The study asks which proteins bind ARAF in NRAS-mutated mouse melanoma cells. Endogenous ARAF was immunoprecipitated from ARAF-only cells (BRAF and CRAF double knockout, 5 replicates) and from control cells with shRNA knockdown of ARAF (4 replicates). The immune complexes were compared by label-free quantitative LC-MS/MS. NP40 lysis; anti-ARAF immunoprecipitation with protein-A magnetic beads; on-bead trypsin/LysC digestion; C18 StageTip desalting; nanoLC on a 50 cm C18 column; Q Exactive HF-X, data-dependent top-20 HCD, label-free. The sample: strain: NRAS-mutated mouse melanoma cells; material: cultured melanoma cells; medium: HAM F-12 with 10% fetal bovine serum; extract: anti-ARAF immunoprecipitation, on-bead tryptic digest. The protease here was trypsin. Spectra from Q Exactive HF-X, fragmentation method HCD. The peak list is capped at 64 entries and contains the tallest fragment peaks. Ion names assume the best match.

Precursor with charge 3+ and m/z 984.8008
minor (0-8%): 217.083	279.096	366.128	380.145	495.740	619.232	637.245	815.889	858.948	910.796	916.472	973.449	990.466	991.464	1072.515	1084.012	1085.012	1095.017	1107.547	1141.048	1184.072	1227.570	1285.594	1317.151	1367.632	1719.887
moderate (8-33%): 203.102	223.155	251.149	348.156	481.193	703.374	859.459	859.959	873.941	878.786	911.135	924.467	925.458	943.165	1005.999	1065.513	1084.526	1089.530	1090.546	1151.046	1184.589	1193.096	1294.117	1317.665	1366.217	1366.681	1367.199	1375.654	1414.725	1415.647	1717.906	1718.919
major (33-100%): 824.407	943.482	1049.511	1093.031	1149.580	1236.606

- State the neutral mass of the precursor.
  2951.381 Da; that is (m/z − 1.00728) times 3.

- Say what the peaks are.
  1065.513 → y8
824.407 → y13++
873.941 → y14++ +V
924.467 → y15++ +T
1005.999 → y16++ +Y
1049.511 → y17++ +S
1093.031 → y18++ +S
1149.580 → y19++ +L
1193.096 → y20++ +S
1236.606 → y21++ +S
1294.117 → y22++ +D
1375.654 → y23++ +Y
203.102 → b2 +TT
481.193 → b4 +YD
815.889 → y13-NH3++
1084.012 → y18-H2O++
1084.526 → y18-NH3++
1141.048 → y19-NH3++
1184.072 → y20-H2O++
1184.589 → y20-NH3++
1285.594 → y22-NH3++
348.156 → b3-H2O
637.245 → b6-H2O
217.083 → SE internal
279.096 → YD internal
366.128 → YDS internal
380.145 → TYD internal

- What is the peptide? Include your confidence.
  TTYDSSLSSYTVPLEKDNSEEFRQR (prob. 99%)

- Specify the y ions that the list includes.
  y8, y13, y14, y15, y16, y17, y18, y19, y20, y21, y22 and y23.